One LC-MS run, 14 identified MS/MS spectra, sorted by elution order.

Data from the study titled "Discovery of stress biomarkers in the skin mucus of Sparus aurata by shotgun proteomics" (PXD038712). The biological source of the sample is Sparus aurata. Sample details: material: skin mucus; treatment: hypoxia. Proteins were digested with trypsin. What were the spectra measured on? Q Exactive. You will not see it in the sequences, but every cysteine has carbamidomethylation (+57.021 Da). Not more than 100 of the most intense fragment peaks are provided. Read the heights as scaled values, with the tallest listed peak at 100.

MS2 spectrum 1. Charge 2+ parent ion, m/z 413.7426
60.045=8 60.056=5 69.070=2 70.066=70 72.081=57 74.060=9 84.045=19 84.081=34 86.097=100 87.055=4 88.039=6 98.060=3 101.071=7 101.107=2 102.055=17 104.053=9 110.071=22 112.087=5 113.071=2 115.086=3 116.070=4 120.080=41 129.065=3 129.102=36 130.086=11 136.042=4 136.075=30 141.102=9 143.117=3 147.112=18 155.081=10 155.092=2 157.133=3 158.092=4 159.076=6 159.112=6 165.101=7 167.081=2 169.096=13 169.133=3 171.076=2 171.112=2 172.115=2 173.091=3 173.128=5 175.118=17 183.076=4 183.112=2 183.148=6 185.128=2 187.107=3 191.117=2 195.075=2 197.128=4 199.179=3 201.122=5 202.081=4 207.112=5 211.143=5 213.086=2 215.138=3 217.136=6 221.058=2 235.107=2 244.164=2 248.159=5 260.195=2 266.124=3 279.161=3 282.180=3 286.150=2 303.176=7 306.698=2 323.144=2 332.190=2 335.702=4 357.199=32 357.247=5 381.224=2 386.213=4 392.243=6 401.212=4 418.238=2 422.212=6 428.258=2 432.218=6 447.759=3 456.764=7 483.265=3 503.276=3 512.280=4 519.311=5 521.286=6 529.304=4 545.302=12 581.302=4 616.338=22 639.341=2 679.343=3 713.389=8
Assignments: {"y1+ +R": 175.118, "y2+ +Q": 303.176, "y3+ +E": 432.218, "y4+ +I": 545.302, "y5+ +A": 616.338, "y6+ +P": 713.389, "y6++": 357.199, "b2+ +LP": 211.143, "b3+ +A": 282.180, "y1-NH3+": 158.092, "y2-NH3+": 286.150, "a2+": 183.148, "Imm-P": 70.066, "Imm-E-H2O": 84.045, "Imm-L/I": 86.097, "Imm-Q": 101.071, "Imm-E": 102.055, "Imm-R-NH3": 112.087}
Assignment: LPAIEQR
Probability correct: 99%
Species: Sparus aurata

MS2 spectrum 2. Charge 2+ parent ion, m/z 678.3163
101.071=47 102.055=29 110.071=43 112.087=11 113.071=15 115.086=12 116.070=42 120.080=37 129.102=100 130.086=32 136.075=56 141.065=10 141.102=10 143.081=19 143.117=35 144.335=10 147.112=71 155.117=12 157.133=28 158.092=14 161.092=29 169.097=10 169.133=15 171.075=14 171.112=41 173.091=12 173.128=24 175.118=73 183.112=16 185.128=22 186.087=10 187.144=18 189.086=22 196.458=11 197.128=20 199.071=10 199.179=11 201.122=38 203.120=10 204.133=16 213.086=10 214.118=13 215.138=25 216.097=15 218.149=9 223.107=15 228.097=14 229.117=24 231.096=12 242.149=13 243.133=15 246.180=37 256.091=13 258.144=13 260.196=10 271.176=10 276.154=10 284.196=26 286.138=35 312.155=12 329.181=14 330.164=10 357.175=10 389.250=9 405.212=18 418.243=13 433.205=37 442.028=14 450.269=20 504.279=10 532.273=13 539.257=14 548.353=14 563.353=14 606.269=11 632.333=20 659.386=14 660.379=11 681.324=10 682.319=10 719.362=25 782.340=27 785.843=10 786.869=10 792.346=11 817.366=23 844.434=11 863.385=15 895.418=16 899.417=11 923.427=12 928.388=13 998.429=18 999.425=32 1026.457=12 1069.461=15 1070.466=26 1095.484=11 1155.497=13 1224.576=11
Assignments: {"y1+ +R": 175.118, "y5+": 539.257, "y7+ +QD": 782.340, "y8+ +L": 895.418, "y9+ +M": 1026.457, "y10+ +E": 1155.497, "b2+ +VT": 201.122, "b3+ +E": 330.164, "b7+": 817.366, "y1-NH3+": 158.092, "b2-H2O+": 183.112, "b3-H2O+": 312.155, "a2+": 173.128, "Imm-Q": 101.071, "Imm-E": 102.055, "Imm-R-NH3": 112.087, "Imm-Y": 136.075}
Assignment: VTEMLQDSYGGR
Probability correct: 99%
Species: Sparus aurata

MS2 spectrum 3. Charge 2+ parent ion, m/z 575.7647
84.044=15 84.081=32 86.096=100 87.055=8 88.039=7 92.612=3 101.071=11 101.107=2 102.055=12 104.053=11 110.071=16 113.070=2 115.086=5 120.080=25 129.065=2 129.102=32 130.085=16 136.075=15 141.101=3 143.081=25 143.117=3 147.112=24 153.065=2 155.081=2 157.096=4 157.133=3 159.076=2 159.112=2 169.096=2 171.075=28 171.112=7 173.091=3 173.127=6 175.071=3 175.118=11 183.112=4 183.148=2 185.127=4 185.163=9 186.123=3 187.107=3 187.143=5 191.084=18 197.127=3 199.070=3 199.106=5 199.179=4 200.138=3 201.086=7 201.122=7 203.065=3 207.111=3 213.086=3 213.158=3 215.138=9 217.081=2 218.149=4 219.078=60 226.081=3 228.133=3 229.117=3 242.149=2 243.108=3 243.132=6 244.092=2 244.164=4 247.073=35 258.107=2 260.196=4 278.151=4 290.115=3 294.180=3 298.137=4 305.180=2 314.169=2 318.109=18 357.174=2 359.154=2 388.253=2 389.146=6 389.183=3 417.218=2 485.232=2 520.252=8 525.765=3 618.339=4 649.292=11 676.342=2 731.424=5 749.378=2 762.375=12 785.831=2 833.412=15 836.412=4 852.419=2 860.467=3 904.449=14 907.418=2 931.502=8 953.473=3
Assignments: {"y1+ +K": 147.112, "y2+ +M": 278.151, "y4+ +NQ": 520.252, "y5+ +E": 649.292, "y6+ +L": 762.375, "y7+ +A": 833.412, "y8+ +A": 904.449, "b2+ +DM": 247.073, "b3+ +A": 318.109, "b4+ +A": 389.146, "y1-H2O+": 129.102, "y1-NH3+": 130.085, "y3-NH3+": 389.183, "a1+": 88.039, "a2+": 219.078, "a3+": 290.115, "internal-AA-CO": 115.086, "internal-AA": 143.081, "internal-AL-CO": 157.133, "internal-AL": 185.127, "internal-LE-CO": 215.138, "internal-EN-H2O": 226.081, "internal-NQ": 243.108, "internal-LE": 243.132, "internal-EN": 244.092, "internal-ALE": 314.169, "internal-LEN": 357.174, "internal-LENQ": 485.232, "Imm-E-H2O": 84.044, "Imm-K-NH3": 84.081, "Imm-L/I": 86.096, "Imm-N": 87.055, "Imm-Q": 101.071, "Imm-K": 101.107, "Imm-E": 102.055, "Imm-M": 104.053}
Assignment: DMAALENQMK
Probability correct: 99%
Species: Sparus aurata

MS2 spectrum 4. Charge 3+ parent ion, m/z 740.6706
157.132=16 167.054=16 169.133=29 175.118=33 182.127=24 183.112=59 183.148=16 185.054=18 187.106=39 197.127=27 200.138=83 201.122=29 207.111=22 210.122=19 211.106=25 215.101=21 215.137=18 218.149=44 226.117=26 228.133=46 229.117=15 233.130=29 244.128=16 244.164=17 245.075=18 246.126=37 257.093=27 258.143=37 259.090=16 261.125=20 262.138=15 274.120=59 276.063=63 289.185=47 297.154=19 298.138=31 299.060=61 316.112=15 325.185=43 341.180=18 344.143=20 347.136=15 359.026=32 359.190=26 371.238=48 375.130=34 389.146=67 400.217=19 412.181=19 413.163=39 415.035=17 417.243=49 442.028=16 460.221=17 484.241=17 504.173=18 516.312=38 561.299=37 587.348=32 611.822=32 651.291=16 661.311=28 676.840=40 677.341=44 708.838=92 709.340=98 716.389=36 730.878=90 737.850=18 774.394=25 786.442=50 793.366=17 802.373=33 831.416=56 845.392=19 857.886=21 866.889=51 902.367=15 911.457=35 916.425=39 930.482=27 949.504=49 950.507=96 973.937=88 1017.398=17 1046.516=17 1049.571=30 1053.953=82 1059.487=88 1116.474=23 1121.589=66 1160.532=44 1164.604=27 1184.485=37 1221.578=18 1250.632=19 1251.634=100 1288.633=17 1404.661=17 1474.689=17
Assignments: {"y2+ +AK": 218.149, "y3+ +A": 289.185, "y4+ +Q": 417.243, "y5+ +V": 516.312, "y6+ +A": 587.348, "y7+ +E": 716.389, "y8+ +D": 831.416, "y9+ +V": 930.482, "y11+ +DD": 1160.532, "y12+ +K": 1288.633, "y14+ +AD": 1474.689, "y14++": 737.850, "y15++ +E": 802.373, "y16++ +E": 866.889, "y17++ +V": 916.425, "y18++ +D": 973.937, "y19++ +C": 1053.953, "b2+ +IC": 274.120, "b3+ +D": 389.146, "y2-H2O+": 200.138, "y2-NH3+": 201.122, "y4-NH3+": 400.217, "y15-H2O++": 793.366, "y16-H2O++": 857.886, "a2+": 246.126, "internal-EAD": 316.112, "internal-DVE": 344.143, "internal-CDV": 375.130, "internal-CDVE": 504.173}
Assignment: ICDVEEADKDDVDEAVQAAK
Probability correct: 99%
Species: Sparus aurata

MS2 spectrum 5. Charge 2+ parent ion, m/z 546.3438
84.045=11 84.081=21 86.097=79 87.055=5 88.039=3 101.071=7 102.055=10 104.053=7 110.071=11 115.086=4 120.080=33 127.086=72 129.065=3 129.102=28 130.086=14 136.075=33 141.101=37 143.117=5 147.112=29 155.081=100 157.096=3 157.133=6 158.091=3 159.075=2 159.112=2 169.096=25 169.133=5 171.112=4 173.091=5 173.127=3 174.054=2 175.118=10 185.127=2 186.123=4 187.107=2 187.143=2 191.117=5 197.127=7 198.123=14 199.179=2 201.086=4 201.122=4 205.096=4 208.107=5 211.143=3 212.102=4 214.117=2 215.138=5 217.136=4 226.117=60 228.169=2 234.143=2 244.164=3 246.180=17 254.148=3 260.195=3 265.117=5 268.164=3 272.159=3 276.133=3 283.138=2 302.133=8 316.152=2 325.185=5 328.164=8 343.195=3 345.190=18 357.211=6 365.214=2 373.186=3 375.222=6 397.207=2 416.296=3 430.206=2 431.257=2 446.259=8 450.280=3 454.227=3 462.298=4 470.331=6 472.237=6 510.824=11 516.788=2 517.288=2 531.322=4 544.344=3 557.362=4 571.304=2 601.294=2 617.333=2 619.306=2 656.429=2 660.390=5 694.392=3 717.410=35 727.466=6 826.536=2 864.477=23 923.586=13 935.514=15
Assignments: {"y1+ +K": 147.112, "y2+ +I": 260.195, "y4+ +PL": 470.331, "y5+ +S": 557.362, "y6+ +V": 656.429, "y7+ +A": 727.466, "y8+ +V": 826.536, "y9+ +P": 923.586, "y9++": 462.298, "y10++ +P": 510.824, "b2+ +AP": 169.096, "b4+ +PV": 365.214, "y1-H2O+": 129.102, "y1-NH3+": 130.086, "a2+": 141.101, "internal-PVA": 268.164, "internal-VAVS": 357.211, "Imm-K-NH3": 84.081, "Imm-L/I": 86.097}
Assignment: APPVAVSPLIK
Probability correct: 99%
Species: Sparus aurata
Further peaks fit a co-eluting peptide: GPAFGLTAEVK, charge 2, m/z 545.30; its peaks: b2+ 155.081, b3+ 226.117, y2+ 246.180, b4+ 373.186, y3+ 375.222, b5+ 430.206, y4+ 446.259, y6+ 660.390, y7+ 717.410, y8+ 864.477, y9+ 935.514

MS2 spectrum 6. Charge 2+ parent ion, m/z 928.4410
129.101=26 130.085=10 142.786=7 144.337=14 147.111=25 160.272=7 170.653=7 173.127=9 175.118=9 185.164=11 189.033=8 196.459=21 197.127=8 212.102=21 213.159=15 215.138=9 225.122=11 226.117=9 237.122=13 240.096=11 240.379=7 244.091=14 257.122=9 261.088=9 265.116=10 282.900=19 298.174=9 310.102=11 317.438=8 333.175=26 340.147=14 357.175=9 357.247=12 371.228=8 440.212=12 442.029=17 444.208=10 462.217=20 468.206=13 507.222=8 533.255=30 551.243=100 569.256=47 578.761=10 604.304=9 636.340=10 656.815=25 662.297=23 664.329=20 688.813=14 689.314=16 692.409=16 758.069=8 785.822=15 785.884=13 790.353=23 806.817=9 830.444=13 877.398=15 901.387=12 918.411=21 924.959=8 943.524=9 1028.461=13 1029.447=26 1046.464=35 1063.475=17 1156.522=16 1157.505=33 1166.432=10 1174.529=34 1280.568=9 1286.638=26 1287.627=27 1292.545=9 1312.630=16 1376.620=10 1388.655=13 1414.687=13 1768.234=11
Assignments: {"y1+ +K": 147.111, "y3+ +GE": 333.175, "y4+ +E": 462.217, "y5+ +A": 533.255, "y6+ +E": 662.297, "y7+ +Q": 790.353, "y8+ +Q": 918.411, "y9+ +Q": 1046.464, "y10+ +Q": 1174.529, "y12+ +TL": 1388.655, "b2+ +[Gln->pyro-Glu]-QL": 225.122, "b3+ +D": 340.147, "b4+ +Q": 468.206, "b5+ +T": 569.256, "y1-H2O+": 129.101, "y1-NH3+": 130.085, "y4-H2O+": 444.208, "y8-NH3+": 901.387, "y9-H2O+": 1028.461, "y9-NH3+": 1029.447, "y10-H2O+": 1156.522, "y10-NH3+": 1157.505, "y10-H2O++": 578.761, "b5-H2O+": 551.243, "b6-H2O+": 664.329, "a2+": 197.127, "a4+": 440.212, "internal-TL": 215.138, "internal-DQ": 244.091, "internal-QQ": 257.122, "internal-LDQ": 357.175}
Assignment: [Gln->pyro-Glu]-QLDQTLQQQQEAEGEK
Probability correct: 99%
Species: Sparus aurata
Further peaks fit a co-eluting peptide: LVASAQGGNDISLNNLNR, charge 2, m/z 928.49; its peaks: y1+ 175.118, b2+ 213.159, b4+ 371.228, y7+ 830.444, y8+ 943.524, y12+ 1286.638, y13+ 1414.687

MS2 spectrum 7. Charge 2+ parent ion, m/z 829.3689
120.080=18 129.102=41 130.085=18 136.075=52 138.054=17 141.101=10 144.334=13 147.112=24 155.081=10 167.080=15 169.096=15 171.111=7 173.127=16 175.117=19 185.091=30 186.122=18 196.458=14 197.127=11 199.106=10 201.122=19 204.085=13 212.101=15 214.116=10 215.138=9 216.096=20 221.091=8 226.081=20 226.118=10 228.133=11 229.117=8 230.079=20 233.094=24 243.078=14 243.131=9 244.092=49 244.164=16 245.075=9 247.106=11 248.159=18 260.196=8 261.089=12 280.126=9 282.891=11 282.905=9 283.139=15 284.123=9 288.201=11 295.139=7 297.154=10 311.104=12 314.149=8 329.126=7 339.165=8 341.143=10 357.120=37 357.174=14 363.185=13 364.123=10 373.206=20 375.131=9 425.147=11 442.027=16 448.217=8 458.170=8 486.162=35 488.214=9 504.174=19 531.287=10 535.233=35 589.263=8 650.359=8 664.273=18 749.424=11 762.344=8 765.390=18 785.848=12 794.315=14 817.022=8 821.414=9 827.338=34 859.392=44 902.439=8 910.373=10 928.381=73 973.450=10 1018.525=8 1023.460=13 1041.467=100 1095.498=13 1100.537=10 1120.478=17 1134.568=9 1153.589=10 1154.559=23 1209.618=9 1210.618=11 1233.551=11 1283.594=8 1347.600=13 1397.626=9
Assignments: {"y1+ +K": 147.112, "y2+ +T": 248.159, "y3+ +D": 363.185, "y5+ +GD": 535.233, "y6+ +E": 664.273, "y7+ +Y": 827.338, "y8+ +T": 928.381, "y9+ +L": 1041.467, "y10+ +I": 1154.559, "y11+ +E": 1283.594, "y12+ +N": 1397.626, "b2+ +EM": 261.089, "b3+ +N": 375.131, "b4+ +E": 504.174, "y1-H2O+": 129.102, "y1-NH3+": 130.085, "y8-H2O+": 910.373, "y9-H2O+": 1023.460, "b2-H2O+": 243.078, "b3-H2O+": 357.120, "b4-H2O+": 486.162, "a2+": 233.094, "internal-NEI-H2O": 339.165, "internal-NEI": 357.174, "internal-MNEI": 488.214, "Imm-Y": 136.075}
Assignment: EMNEILTYEGDDTK
Probability correct: 99%
Species: Sparus aurata

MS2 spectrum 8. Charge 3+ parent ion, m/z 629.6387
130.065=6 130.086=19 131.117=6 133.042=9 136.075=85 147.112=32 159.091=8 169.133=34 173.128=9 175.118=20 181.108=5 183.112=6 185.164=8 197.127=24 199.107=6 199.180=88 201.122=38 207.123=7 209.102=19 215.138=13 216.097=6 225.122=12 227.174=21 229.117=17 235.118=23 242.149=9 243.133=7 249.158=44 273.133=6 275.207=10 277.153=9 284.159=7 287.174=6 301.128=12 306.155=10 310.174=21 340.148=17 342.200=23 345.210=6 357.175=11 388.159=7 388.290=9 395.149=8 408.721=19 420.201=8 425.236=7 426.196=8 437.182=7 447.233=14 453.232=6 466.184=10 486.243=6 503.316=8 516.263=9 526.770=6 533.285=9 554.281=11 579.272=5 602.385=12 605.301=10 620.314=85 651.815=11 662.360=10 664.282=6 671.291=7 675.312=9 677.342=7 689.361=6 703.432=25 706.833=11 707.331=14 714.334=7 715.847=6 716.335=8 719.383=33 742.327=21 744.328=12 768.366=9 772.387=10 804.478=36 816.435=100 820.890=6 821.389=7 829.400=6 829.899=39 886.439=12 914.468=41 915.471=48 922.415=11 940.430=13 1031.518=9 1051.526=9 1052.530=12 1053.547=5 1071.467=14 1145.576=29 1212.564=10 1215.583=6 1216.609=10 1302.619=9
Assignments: {"y1+ +R": 175.118, "y2+ +M": 306.155, "y3+ +N": 420.201, "y4+ +L": 533.285, "y5+ +S": 620.314, "y6+ +V": 719.383, "y7+ +P": 816.435, "y7++": 408.721, "y10+ +PTM": 1145.576, "y11+ +A": 1216.609, "y12++ +H": 677.342, "b2+ +YI": 277.153, "b3+ +C": 437.182, "b5+ +PH": 671.291, "b6+ +A": 742.327, "b8+ +PT": 940.430, "b9+ +M": 1071.467, "b8-H2O+": 922.415, "a2+": 249.158, "a6+": 714.334, "internal-PVS": 284.159, "internal-CPH": 395.149, "internal-CPHA": 466.184, "Imm-C(cam)": 133.042, "Imm-Y": 136.075}
Assignment: YICPHAPTMPVSLNMR
Probability correct: 99%
Species: Sparus aurata
Further peaks fit a co-eluting peptide: LLDLQSYHPQLEHYK, charge 3, m/z 628.66; its peaks: y1+ 147.112, b2+ 227.174, y2+ 310.174, b3+ 342.200, y3+ 447.233, y5+ 689.361, y7+ 914.468, y8+ 1051.526

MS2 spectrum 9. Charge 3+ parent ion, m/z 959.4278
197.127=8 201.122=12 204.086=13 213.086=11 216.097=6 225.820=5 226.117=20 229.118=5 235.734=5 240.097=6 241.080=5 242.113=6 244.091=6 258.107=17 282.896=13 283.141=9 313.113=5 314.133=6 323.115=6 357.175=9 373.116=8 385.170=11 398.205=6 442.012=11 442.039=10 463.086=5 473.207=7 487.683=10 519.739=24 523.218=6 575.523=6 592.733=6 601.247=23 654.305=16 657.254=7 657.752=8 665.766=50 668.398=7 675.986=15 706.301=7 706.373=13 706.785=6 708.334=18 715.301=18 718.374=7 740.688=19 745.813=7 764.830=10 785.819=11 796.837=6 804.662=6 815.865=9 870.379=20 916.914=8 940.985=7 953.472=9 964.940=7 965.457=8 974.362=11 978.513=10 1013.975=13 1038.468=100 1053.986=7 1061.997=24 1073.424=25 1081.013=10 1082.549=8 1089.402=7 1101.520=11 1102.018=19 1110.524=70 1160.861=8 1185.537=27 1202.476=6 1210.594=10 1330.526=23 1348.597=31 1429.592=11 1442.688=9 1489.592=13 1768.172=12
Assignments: {"y6+": 654.305, "y7++ +D": 385.170, "y8+ +T": 870.379, "y10+ +PA": 1038.468, "y10++": 519.739, "y11+ +F": 1185.537, "y12+ +Y": 1348.597, "b4+": 473.207, "b8+": 974.362, "b8++": 487.683, "b9+ +V": 1073.424, "b10++ +Q": 601.247, "b11+ +E": 1330.526, "b11++": 665.766, "b12+ +V": 1429.592, "b12++": 715.301, "b13++ +V": 764.830, "b10-NH3++": 592.733, "b11-NH3++": 657.254, "b12-H2O++": 706.301, "b12-NH3++": 706.785, "internal-EV-CO": 201.122, "internal-SAG": 216.097, "internal-EV": 229.118, "internal-QE-H2O": 240.097, "internal-QE": 258.107, "internal-EVQ": 357.175, "internal-PCD": 373.116, "b11-NH3++ iso1": 657.752}
Assignment: NSDRPCDEVQEVVYFPATDYSAGEK
Probability correct: 99%
Species: Sparus aurata

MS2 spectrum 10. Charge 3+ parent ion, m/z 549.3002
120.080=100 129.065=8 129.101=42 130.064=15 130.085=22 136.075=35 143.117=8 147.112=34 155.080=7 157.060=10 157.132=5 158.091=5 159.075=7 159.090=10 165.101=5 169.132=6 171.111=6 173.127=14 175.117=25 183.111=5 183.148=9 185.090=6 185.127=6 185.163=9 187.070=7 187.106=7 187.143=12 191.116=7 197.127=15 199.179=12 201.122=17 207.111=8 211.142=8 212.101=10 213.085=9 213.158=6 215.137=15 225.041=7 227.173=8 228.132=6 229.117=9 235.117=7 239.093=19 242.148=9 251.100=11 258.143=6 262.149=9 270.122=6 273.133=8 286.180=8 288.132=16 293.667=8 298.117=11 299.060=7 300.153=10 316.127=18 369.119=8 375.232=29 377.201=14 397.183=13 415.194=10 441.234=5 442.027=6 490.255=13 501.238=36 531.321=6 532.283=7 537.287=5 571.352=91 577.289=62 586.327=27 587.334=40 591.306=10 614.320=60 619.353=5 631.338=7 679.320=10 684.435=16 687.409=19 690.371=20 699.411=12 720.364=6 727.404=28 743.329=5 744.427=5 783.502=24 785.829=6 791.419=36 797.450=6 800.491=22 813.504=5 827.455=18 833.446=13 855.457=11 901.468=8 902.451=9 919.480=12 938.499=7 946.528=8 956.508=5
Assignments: {"y1+ +R": 175.117, "y2+ +S": 262.149, "y3+ +L": 375.232, "y4+ +D": 490.255, "y5+ +S": 577.289, "y6+ +L": 690.371, "y7+ +T": 791.419, "y8+ +Q": 919.480, "b4+": 501.238, "b5+ +I": 614.320, "b6+ +L": 727.404, "b7+ +Q": 855.457, "b8+ +T": 956.508, "y1-NH3+": 158.091, "y8-H2O+": 901.468, "y8-NH3+": 902.451, "b8-H2O+": 938.499, "a5+": 586.327, "a6+": 699.411}
Assignment: SREQILQTLSDLSR
Probability correct: 99%
Species: Sparus aurata

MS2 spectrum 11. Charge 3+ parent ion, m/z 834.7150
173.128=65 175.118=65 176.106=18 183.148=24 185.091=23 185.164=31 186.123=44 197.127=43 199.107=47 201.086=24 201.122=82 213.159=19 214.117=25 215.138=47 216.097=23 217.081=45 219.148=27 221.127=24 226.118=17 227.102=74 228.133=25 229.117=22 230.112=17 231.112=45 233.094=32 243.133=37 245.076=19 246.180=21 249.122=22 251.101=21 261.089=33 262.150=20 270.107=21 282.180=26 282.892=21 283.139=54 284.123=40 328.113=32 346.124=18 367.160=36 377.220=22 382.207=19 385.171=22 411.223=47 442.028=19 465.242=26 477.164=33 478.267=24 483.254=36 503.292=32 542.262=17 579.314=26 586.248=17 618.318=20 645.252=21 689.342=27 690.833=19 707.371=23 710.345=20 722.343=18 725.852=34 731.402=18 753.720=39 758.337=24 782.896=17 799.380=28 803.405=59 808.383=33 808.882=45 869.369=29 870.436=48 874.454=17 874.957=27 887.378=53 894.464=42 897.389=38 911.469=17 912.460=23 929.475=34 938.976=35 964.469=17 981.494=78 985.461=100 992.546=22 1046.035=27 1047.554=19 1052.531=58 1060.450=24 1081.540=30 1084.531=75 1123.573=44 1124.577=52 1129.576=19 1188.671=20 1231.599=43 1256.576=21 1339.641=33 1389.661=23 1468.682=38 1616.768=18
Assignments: {"y2+ +VK": 246.180, "y3+ +M": 377.220, "y4+ +T": 478.267, "y5+ +T": 579.314, "y6+ +Q": 707.371, "y7+ +Y": 870.436, "y8+ +D": 985.461, "y9+ +V": 1084.531, "y10+ +F": 1231.599, "y12+ +GT": 1389.661, "y14++ +PE": 808.383, "b2+ +ME": 261.089, "b4+ +DT": 477.164, "b6+ +PA": 645.252, "b7+ +L": 758.337, "b8+ +E": 887.378, "y14-H2O++": 799.380, "b8-H2O+": 869.369, "a2+": 233.094, "internal-PAL": 282.180, "internal-PEG": 284.123, "internal-EDT-H2O": 328.113, "internal-EDT": 346.124, "internal-DTPA": 385.171, "internal-PALE": 411.223, "y14++ iso1": 808.882}
Assignment: MEDTPALEPEGTFVDYQTTMVK
Probability correct: 99%
Species: Sparus aurata

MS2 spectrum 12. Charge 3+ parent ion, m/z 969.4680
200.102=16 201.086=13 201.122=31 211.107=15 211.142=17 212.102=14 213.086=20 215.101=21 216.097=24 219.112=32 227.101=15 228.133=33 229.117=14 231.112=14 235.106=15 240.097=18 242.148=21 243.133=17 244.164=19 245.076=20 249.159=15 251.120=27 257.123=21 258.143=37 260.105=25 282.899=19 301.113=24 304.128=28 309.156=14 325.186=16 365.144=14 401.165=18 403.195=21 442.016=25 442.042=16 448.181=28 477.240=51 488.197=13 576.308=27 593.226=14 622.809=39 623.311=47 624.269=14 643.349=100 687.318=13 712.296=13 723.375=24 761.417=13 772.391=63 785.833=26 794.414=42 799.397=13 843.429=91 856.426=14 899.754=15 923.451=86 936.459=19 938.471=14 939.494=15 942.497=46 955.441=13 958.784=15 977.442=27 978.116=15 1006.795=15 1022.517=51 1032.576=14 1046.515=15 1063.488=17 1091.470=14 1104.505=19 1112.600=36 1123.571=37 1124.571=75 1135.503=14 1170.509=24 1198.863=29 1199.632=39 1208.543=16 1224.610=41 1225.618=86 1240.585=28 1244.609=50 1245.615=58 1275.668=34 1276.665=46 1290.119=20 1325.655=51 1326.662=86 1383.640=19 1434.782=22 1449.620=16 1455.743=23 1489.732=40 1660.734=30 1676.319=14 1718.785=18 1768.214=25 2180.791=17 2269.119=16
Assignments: {"y6+": 643.349, "y7+ +E": 772.391, "y8+ +A": 843.429, "y9+ +V": 942.497, "y11+ +GL": 1112.600, "y12+ +S": 1199.632, "b2+ +SF": 235.106, "b3-H2O+": 304.128, "b4-H2O+": 403.195}
Assignment: SFSVIDDSNAASPSTDISGLVAEPNLSGR
Probability correct: 90%
Species: Sparus aurata

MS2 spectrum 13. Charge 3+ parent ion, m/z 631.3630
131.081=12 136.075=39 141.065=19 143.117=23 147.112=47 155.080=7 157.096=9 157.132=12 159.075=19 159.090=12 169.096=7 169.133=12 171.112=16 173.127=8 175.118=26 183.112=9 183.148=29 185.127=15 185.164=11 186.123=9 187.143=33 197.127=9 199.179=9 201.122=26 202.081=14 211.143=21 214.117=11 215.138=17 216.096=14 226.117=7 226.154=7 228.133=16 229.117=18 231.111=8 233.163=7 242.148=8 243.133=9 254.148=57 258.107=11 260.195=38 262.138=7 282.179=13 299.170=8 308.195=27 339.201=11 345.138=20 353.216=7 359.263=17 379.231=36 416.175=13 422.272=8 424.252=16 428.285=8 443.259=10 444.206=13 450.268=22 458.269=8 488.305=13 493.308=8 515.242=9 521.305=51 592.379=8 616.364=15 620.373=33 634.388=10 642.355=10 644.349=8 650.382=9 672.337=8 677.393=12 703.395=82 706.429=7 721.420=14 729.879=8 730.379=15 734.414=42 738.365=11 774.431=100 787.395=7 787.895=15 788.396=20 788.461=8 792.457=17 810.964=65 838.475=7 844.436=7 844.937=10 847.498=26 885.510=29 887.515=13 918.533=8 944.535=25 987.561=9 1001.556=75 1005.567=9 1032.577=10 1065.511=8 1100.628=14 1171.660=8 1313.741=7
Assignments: {"y1+ +K": 147.112, "y2+ +L": 260.195, "y3+ +V": 359.263, "y4+ +E": 488.305, "y5+ +Q": 616.364, "y6+ +S": 703.395, "y7+ +A": 774.431, "y8+ +L": 887.515, "y9+ +G": 944.535, "y10+ +G": 1001.556, "y11+ +V": 1100.628, "y12+ +A": 1171.660, "y14+ +AA": 1313.741, "y17++ +PPL": 810.964, "b2+ +GT": 159.075, "b7+": 650.382, "b8+ +A": 721.420, "b9+ +A": 792.457, "b12+ +VGG": 1005.567, "b2-H2O+": 141.065, "b3-H2O+": 254.148, "b12-H2O+": 987.561, "a2+": 131.081, "internal-AAA": 214.117, "internal-AVG": 228.133, "internal-AAV": 242.148, "internal-PLA": 282.179, "internal-AAVG": 299.170, "internal-LPP": 308.195, "internal-SQE": 345.138, "internal-PLAA": 353.216, "internal-PPLA": 379.231, "internal-ASQE": 416.175, "internal-PLAAA": 424.252, "internal-SQEV": 444.206, "internal-PPLAA": 450.268, "internal-PPLAAA": 521.305}
Assignment: GTLPPLAAAVGGLASQEVLK
Probability correct: 90%
Species: Sparus aurata

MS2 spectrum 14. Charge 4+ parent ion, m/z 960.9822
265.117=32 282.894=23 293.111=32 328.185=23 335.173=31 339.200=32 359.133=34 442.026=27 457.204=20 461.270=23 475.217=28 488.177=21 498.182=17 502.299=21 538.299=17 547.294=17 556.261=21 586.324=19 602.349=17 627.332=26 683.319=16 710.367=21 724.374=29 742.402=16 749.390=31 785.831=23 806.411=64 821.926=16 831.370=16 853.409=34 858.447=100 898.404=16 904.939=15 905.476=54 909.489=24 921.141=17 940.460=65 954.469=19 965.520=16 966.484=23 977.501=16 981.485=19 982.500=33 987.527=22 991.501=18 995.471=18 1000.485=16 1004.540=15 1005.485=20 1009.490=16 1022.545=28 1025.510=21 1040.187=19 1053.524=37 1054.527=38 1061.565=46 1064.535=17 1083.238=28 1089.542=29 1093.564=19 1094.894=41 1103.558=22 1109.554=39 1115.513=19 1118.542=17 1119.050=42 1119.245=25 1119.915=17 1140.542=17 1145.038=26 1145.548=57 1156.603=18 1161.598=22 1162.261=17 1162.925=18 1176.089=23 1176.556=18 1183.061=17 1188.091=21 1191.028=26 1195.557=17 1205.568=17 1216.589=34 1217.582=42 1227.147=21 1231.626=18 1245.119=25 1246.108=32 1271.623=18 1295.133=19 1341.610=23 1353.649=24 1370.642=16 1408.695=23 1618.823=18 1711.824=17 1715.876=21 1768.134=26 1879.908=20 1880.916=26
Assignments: {"y3+ +GMK": 335.173, "y6+ +LFE": 724.374, "y7+ +E": 853.409, "y8+ +I": 966.484, "y9+ +S": 1053.524, "y10+ +Y": 1216.589, "y11+ +H": 1353.649, "y17+": 1879.908, "y17++": 940.460, "y25++": 1408.695, "y29+++": 1094.894, "y31+++ +EA": 1161.598, "b3+ +DGW": 359.133, "b4+ +E": 488.177, "b9+": 1025.510, "b15+": 1711.824, "b17++ +LH": 981.485, "b22++": 1188.091, "y18-NH3++": 1000.485, "y21-H2O++": 1156.603, "internal-PQI": 339.200, "y9+ iso1": 1054.527, "y10+ iso1": 1217.582, "y17+ iso1": 1880.916}
Assignment: DGWEAPQIKPFQNLSLHPASSALHYSIELFEGMK
Probability correct: 90%
Species: Sparus aurata